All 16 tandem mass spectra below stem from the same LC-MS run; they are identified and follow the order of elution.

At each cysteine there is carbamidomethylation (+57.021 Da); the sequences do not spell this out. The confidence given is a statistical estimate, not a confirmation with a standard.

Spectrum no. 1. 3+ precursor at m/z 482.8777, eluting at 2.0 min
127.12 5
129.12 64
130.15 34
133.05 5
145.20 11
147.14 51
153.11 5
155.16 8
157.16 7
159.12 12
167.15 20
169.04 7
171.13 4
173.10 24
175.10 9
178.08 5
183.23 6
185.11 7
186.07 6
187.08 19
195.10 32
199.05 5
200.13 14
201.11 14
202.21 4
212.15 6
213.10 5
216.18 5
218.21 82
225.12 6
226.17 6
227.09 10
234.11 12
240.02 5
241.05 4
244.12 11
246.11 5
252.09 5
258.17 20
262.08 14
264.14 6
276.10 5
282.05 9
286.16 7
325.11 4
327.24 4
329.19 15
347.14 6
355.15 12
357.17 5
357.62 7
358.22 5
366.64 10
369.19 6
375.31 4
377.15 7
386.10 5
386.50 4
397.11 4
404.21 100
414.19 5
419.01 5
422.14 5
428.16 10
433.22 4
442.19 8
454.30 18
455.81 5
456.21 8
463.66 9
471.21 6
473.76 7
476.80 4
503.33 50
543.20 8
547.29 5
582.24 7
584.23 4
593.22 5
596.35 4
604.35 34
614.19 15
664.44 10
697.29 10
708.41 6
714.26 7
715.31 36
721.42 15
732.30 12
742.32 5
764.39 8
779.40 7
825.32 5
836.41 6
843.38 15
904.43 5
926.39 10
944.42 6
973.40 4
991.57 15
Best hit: TCGHSGDQTVGEAK (99%)
Labelled peaks:
147.14: y1
218.21: y2
347.14: y3
404.21: y4
503.33: y5
604.35: y6
732.30: y7
366.64: y7^2
904.43: y9
991.57: y10
262.08: b2
456.21: b4
543.20: b5
715.31: b7
843.38: b8
422.14: b8^2
944.42: b9
129.12: y1-H2O
200.13: y2-H2O
329.19: y3-H2O
664.44: y13-H2O^2
244.12: b2-H2O
582.24: b6-H2O
697.29: b7-H2O
825.32: b8-H2O
926.39: b9-H2O
463.66: b9-H2O^2
234.11: a2
428.16: a4

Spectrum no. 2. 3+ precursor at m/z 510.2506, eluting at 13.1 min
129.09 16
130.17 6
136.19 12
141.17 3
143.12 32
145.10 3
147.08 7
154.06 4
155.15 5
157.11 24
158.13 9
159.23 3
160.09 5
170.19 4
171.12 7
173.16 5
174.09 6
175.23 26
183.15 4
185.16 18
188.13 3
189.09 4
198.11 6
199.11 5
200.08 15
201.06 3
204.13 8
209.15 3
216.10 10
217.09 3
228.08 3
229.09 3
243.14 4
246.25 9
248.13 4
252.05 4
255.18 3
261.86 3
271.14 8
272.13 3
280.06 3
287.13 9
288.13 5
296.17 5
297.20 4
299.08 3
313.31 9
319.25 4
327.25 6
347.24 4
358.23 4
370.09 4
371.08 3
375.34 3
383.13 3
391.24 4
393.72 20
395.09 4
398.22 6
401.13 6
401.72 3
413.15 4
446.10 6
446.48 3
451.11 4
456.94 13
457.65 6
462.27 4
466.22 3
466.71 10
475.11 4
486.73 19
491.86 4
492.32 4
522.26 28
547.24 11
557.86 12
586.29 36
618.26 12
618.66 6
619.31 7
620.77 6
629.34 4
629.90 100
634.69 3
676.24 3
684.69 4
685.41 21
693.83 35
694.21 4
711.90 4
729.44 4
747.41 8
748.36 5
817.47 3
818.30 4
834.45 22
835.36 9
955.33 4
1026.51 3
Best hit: AAQSGAAADRPAASER (99%)
Labelled peaks:
175.23: y1
391.24: y3
462.27: y4
393.72: y7^2
522.26: y10^2
557.86: y11^2
586.29: y12^2
629.90: y13^2
693.83: y14^2
143.12: b2
271.14: b3
136.19: b3^2
358.23: b4
157.11: y1-H2O
287.13: y2-NH3
486.73: y9^2 or y15^3

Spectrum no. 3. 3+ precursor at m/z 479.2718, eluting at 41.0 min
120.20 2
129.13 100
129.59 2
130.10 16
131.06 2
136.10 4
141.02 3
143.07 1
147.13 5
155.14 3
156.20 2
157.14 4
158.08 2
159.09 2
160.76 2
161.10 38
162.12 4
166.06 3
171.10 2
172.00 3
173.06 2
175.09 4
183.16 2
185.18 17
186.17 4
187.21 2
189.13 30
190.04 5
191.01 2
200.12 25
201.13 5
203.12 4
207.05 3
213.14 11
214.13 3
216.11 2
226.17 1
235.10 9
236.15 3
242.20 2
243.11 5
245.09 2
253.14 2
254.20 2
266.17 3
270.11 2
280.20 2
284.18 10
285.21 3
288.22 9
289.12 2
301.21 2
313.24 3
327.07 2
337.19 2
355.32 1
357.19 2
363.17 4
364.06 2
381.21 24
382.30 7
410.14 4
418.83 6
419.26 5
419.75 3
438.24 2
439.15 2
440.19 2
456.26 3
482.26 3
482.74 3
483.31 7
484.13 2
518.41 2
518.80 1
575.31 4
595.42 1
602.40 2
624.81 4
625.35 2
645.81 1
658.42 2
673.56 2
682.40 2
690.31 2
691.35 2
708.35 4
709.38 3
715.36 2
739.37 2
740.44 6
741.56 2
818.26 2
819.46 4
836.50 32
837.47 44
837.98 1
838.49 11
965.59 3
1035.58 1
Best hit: GMVLAKPGSITPHK (99%)
Labelled peaks:
147.13: y1
284.18: y2
381.21: y3
482.26: y4
739.37: y7
836.50: y8
418.83: y8^2
189.13: b2
288.22: b3
129.13: y1-H2O
266.17: y2-H2O
819.46: y8-NH3
161.10: a2
382.30: y3 iso1

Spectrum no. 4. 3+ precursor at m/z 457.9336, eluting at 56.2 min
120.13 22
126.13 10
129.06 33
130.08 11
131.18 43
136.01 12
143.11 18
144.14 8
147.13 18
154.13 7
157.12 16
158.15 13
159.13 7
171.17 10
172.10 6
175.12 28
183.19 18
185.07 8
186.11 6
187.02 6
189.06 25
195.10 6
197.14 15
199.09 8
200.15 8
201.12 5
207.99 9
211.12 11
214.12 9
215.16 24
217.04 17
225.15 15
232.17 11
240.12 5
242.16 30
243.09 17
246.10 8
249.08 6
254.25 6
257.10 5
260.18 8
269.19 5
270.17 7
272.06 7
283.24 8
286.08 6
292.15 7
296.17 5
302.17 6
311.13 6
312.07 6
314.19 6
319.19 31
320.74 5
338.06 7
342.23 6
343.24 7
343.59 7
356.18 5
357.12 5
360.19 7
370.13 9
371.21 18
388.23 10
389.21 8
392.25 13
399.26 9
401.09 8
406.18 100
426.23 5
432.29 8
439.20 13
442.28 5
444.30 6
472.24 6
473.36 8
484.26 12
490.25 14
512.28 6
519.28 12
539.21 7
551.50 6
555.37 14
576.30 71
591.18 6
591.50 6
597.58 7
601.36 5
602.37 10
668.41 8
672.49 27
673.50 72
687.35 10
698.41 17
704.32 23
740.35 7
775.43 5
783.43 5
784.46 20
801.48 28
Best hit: LKELLAQGISSGR (99%)
Labelled peaks:
175.12: y1
232.17: y2
319.19: y3
406.18: y4
519.28: y5
260.18: y5^2
576.30: y6
704.32: y7
775.43: y8
242.16: b2
371.21: b3
484.26: b4
668.41: b6
157.12: y1-H2O
302.17: y3-NH3
687.35: y7-NH3
225.15: b2-NH3
343.24: a3
214.12: y2-H2O or a2
388.23: y8^2 or y4-H2O

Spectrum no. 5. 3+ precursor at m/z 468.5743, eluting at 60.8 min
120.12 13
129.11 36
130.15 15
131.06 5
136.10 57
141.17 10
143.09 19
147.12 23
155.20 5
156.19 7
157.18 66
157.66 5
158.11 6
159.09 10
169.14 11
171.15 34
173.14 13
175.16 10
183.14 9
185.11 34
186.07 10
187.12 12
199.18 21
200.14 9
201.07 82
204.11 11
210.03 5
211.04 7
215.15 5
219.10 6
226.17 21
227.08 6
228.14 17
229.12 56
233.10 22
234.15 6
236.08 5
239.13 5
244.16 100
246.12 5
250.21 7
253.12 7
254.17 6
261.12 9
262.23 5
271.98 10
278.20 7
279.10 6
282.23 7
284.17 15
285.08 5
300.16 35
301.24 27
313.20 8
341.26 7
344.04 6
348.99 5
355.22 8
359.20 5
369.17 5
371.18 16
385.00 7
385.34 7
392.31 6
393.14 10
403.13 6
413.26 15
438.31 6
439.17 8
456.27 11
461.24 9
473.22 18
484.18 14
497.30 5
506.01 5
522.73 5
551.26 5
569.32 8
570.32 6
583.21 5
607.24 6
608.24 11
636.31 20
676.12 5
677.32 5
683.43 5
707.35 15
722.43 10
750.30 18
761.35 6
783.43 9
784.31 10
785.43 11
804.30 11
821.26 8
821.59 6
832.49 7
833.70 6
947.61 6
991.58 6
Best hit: AIVEAVANYNDPK (99%)
Labelled peaks:
147.12: y1
244.16: y2
359.20: y3
473.22: y4
636.31: y5
750.30: y6
991.58: y9
185.11: b2
284.17: b3
413.26: b4
484.18: b5
129.11: y1-H2O
226.17: y2-H2O
804.30: y7-NH3
157.18: a2
456.27: a5 or y4-NH3
136.10: immonium Y

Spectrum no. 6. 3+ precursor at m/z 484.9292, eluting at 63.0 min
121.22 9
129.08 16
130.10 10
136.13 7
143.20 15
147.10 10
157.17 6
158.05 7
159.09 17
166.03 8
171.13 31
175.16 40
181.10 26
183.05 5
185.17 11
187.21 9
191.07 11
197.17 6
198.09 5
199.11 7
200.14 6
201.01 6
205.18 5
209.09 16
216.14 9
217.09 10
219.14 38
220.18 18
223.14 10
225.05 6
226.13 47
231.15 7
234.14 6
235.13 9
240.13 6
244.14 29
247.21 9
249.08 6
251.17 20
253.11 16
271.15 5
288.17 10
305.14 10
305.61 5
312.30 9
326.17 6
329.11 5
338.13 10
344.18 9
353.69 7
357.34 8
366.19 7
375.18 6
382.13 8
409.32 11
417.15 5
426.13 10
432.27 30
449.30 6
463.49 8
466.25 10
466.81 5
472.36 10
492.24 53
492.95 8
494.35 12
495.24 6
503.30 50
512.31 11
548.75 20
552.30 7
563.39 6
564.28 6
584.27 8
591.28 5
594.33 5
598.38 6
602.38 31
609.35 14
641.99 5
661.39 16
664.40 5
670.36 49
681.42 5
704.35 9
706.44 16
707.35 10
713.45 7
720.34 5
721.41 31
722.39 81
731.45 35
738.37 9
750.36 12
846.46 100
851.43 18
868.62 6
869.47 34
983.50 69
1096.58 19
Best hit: IGSVLHDEVAGSLR (99%)
Labelled peaks:
175.16: y1
288.17: y2
375.18: y3
432.27: y4
503.30: y5
602.38: y6
731.45: y7
846.46: y8
983.50: y9
492.24: y9^2
1096.58: y10
548.75: y10^2
598.38: y11^2
641.99: y12^2
670.36: y13^2
171.13: b2
722.39: b7
851.43: b8
426.13: b8^2
157.17: y1-H2O
271.15: y2-NH3
713.45: y7-H2O
661.39: y13-H2O^2
240.13: b3-H2O
704.35: b7-H2O
143.20: a2

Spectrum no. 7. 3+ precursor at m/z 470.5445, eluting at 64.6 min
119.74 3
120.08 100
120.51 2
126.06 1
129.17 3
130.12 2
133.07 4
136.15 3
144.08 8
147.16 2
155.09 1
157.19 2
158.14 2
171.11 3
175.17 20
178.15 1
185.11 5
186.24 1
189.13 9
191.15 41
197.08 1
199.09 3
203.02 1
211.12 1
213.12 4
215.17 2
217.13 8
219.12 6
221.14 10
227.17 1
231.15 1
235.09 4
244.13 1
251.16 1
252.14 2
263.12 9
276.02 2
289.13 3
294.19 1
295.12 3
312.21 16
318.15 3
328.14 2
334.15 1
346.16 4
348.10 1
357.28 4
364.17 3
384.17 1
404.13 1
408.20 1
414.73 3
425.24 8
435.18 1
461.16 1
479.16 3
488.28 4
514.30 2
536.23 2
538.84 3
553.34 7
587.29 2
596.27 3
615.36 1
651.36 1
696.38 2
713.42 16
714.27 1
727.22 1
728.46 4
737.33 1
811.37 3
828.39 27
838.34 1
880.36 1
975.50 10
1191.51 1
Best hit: AFDTFDCQLHR (99%)
Labelled peaks:
175.17: y1
312.21: y2
425.24: y3
213.12: y3^2
553.34: y4
713.42: y5
357.28: y5^2
828.39: y6
414.73: y6^2
975.50: y7
488.28: y7^2
538.84: y8^2
1191.51: y9
596.27: y9^2
219.12: b2
295.12: y2-NH3
696.38: y5-NH3
811.37: y6-NH3
191.15: a2
120.08: immonium F
714.27: y5 iso1

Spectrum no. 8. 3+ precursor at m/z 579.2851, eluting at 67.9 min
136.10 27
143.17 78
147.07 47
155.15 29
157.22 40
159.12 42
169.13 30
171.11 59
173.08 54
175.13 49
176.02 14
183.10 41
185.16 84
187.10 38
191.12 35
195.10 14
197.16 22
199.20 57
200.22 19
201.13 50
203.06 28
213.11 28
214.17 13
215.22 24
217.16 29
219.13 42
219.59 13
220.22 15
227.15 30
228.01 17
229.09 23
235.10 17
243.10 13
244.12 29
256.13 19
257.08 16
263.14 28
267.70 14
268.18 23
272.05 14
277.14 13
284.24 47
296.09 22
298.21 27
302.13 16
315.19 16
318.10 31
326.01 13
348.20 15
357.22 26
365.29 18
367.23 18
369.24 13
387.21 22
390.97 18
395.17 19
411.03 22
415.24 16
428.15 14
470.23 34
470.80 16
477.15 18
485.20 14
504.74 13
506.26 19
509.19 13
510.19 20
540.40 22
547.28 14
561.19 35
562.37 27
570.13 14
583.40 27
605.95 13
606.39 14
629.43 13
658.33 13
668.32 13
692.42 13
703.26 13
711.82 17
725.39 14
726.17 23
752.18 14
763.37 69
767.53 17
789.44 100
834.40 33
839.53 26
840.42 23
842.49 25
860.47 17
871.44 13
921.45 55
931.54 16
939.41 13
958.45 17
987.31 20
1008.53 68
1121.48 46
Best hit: EAIDSVLSSASYQHTK (99%)
Labelled peaks:
147.07: y1
763.37: y6
834.40: y7
921.45: y8
1008.53: y9
504.74: y9^2
1121.48: y10
561.19: y10^2
711.82: y13^2
201.13: b2
367.23: y3-H2O
658.33: y5-H2O
183.10: b2-H2O
173.08: a2
136.10: immonium Y

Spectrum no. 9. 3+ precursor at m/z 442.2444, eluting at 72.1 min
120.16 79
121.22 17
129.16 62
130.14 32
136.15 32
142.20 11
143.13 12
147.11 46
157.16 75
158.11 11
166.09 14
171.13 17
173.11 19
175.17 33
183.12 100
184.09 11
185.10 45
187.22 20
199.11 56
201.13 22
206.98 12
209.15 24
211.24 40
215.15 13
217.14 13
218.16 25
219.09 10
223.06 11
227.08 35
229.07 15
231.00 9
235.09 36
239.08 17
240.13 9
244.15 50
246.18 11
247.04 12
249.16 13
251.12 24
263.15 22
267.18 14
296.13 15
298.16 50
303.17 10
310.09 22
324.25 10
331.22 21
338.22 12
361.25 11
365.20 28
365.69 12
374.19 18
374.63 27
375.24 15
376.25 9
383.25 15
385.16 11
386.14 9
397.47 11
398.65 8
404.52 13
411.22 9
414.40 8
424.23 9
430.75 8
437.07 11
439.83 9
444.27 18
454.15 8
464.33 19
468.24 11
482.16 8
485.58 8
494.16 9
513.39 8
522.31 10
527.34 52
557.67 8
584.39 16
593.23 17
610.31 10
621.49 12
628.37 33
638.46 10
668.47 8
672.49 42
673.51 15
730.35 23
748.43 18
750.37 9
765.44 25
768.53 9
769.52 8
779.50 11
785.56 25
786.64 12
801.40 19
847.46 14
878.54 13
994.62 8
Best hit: IPEALAHEVFAK (99%)
Labelled peaks:
147.11: y1
218.16: y2
365.20: y3
464.33: y4
593.23: y5
730.35: y6
365.69: y6^2
244.15: y6^3
801.40: y7
557.67: y10^2
211.24: b2
411.22: b4
298.16: b6^2
129.16: y1-H2O
183.12: a2
120.16: immonium F

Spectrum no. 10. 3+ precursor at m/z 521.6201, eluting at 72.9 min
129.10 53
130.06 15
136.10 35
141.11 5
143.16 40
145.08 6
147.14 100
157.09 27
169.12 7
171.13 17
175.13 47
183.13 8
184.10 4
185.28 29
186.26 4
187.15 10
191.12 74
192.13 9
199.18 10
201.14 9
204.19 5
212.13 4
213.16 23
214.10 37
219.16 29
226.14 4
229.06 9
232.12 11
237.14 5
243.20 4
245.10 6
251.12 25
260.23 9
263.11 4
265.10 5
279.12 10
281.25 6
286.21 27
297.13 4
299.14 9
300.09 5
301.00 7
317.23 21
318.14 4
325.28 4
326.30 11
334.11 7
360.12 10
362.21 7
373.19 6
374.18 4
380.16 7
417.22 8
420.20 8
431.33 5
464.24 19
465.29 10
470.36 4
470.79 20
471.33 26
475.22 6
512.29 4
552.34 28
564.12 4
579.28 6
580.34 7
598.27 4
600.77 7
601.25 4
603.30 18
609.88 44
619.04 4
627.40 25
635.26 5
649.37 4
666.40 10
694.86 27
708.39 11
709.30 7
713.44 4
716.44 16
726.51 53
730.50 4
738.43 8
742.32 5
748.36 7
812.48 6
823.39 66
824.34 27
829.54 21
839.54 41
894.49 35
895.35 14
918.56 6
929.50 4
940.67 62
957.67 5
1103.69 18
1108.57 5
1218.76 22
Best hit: SSGLDYTIVRPGGLK (99%)
Labelled peaks:
147.14: y1
260.23: y2
317.23: y3
471.33: y5
627.40: y6
726.51: y7
839.54: y8
940.67: y9
470.79: y9^2
1103.69: y10
552.34: y10^2
1218.76: y11
609.88: y11^2
666.40: y12^2
694.86: y13^2
738.43: y14^2
175.13: b2
232.12: b3
129.10: y1-H2O
157.09: b2-H2O
214.10: b3-H2O
204.19: a3
136.10: immonium Y

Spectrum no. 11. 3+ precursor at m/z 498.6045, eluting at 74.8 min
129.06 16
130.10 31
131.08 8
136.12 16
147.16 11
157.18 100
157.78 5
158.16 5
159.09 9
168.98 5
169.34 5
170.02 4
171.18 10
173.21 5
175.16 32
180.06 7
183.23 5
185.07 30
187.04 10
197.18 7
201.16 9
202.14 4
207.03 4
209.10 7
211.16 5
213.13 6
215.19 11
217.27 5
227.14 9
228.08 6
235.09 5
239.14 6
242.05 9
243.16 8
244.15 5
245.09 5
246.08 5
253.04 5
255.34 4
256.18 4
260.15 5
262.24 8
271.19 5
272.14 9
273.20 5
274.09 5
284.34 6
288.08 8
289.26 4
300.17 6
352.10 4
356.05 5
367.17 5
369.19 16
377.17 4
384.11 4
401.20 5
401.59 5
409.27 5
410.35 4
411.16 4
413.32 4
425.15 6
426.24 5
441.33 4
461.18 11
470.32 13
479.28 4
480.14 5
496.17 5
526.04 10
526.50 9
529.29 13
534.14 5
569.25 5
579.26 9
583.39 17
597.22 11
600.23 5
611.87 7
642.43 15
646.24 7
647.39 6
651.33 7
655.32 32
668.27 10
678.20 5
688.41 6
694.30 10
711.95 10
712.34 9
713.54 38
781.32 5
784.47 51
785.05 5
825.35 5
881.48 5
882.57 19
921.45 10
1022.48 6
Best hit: ALSGEDHAALQLLR (99%)
Labelled peaks:
175.16: y1
288.08: y2
401.20: y3
201.16: y3^2
529.29: y4
642.43: y5
713.54: y6
784.47: y7
921.45: y8
461.18: y8^2
583.39: y10^2
611.87: y11^2
655.32: y12^2
711.95: y13^2
185.07: b2
272.14: b3
781.32: b8
271.19: y2-NH3
157.18: a2

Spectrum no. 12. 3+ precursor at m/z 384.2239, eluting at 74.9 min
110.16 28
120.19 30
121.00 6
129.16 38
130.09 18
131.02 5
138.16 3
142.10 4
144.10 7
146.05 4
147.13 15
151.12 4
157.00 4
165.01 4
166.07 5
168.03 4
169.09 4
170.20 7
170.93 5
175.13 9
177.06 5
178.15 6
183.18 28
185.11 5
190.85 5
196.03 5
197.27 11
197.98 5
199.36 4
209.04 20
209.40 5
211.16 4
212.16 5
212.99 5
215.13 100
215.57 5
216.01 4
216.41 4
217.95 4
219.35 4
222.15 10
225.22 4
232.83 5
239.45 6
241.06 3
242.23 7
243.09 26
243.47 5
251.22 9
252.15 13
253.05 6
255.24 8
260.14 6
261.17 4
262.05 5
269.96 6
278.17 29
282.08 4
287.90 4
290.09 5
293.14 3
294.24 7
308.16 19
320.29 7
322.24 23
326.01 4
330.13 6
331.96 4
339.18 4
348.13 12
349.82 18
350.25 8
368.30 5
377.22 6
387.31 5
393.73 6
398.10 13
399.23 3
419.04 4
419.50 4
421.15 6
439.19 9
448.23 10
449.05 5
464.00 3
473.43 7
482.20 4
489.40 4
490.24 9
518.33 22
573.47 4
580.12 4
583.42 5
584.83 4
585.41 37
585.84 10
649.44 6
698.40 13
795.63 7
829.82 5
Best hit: LEIPLHAVMK (99%)
Labelled peaks:
147.13: y1
278.17: y2
377.22: y3
448.23: y4
585.41: y5
698.40: y6
349.82: y6^2
398.10: y7^2
243.09: b2
129.16: y1-H2O
215.13: a2
110.16: immonium H

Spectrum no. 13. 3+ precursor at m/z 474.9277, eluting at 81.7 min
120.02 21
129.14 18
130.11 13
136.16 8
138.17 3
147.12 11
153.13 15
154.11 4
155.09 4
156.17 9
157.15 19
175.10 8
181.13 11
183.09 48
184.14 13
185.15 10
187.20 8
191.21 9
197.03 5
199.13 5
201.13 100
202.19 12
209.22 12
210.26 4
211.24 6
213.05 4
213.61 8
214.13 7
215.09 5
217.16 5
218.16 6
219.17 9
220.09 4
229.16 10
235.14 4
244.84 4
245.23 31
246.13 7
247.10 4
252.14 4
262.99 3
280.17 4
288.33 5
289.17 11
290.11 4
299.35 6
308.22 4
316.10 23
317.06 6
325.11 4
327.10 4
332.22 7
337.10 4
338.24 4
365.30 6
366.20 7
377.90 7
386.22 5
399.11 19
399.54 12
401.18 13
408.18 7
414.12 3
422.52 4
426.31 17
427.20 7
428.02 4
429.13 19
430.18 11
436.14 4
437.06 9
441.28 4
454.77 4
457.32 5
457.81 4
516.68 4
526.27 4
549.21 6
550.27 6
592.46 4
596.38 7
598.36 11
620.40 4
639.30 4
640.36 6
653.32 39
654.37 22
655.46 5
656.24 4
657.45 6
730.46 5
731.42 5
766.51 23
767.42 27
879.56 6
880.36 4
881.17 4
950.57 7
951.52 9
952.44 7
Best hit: EVPM(ox)AILGGIHAAK (99%)
Labelled peaks:
147.12: y1
218.16: y2
289.17: y3
426.31: y4
213.61: y4^2
596.38: y6
653.32: y7
766.51: y8
879.56: y9
950.57: y10
399.11: y12^3
229.16: b2
657.45: b6
129.14: y1-H2O
201.13: a2
880.36: y9 iso1

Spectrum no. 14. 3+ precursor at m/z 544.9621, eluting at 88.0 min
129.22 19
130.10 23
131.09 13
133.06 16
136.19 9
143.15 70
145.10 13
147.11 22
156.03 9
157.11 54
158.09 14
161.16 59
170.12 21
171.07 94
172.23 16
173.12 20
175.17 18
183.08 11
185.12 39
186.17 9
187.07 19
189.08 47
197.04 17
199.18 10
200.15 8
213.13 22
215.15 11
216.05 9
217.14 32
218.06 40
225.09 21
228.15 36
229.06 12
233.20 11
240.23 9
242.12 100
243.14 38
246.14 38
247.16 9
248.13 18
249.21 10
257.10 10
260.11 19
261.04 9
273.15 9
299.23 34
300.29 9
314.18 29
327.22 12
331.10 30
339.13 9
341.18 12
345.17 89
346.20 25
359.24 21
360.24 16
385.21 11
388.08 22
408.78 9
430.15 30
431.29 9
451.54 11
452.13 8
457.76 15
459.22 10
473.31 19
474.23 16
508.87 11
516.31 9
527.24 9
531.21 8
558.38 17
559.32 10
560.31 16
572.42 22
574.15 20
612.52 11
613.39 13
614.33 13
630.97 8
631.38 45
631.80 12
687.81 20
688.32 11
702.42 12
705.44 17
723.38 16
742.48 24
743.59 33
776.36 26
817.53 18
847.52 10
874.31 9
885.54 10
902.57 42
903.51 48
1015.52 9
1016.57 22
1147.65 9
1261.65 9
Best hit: STAINMLCGLVKPTK (99%)
Labelled peaks:
147.11: y1
248.13: y2
345.17: y3
473.31: y4
572.42: y5
742.48: y7
902.57: y8
1015.52: y9
574.15: y10^2
630.97: y11^2
189.08: b2
260.11: b3
531.21: b10^2
743.59: b14^2
130.10: y1-NH3
327.22: y3-H2O
171.07: b2-H2O
242.12: b3-H2O
161.16: a2

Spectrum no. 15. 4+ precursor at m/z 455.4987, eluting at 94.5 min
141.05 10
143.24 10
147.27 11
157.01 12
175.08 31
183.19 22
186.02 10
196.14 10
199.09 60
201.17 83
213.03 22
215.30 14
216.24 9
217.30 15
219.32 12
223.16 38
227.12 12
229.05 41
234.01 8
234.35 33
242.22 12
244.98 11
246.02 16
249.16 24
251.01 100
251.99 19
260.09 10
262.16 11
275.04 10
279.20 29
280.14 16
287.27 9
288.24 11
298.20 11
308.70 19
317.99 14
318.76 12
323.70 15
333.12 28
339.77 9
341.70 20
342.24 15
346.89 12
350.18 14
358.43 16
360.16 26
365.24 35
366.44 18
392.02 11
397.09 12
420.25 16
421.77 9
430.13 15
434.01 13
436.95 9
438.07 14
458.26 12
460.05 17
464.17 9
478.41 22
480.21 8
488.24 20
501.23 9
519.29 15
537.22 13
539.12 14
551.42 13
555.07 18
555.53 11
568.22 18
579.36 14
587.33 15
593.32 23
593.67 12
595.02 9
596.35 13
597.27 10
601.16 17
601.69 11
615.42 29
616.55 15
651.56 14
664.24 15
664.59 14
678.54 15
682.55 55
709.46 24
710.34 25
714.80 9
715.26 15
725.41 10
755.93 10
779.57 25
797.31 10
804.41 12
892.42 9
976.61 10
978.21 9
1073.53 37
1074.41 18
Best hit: LLDYIKPDFVHIMSK (99%)
Labelled peaks:
147.27: y1
234.35: y2
365.24: y3
478.41: y4
615.42: y5
976.61: y8
1073.53: y9
601.69: y10^2
797.31: y13^2
227.12: b2
342.24: b3
199.09: a2
616.55: y5 iso1
1074.41: y9 iso1

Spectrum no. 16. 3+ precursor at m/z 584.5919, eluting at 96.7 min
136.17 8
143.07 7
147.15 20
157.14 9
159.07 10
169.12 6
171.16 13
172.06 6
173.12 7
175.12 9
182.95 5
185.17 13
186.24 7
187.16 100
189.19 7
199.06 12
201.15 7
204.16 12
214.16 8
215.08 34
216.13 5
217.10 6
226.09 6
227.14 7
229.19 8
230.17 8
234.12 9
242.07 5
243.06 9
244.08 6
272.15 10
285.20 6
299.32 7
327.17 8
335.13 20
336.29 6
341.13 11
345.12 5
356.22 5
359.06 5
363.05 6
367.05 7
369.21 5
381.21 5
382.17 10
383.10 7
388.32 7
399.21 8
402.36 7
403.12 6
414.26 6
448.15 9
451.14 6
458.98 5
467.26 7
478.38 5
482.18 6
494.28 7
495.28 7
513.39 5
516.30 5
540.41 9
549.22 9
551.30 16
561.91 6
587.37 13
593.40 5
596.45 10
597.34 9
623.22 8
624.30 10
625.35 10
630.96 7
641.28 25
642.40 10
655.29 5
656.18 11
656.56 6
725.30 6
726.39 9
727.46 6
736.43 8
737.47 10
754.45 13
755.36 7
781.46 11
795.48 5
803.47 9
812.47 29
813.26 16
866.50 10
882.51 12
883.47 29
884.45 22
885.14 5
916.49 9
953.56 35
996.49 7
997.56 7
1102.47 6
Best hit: ESCDSAADLFHAIGMK (90%)
Labelled peaks:
147.15: y1
335.13: y3
448.15: y4
656.18: y6
916.49: y8
516.30: y9^2
1102.47: y10
587.37: y11^2
630.96: y12^2
217.10: b2
549.22: b10^2
199.06: b2-H2O
359.06: b3-H2O
803.47: y7 or b15^2

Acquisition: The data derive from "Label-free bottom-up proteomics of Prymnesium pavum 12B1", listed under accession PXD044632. The sample material stems from Prymnesium parvum. Sample details: strain: 12B1; material: lyophilized cell pellet; extract: tryptic peptides (urea/SDS lysate). Cleaved with trypsin. Instrument = Orbitrap Fusion; fragmentation = HCD. Expect fragment mass errors of up to 0.5 m/z.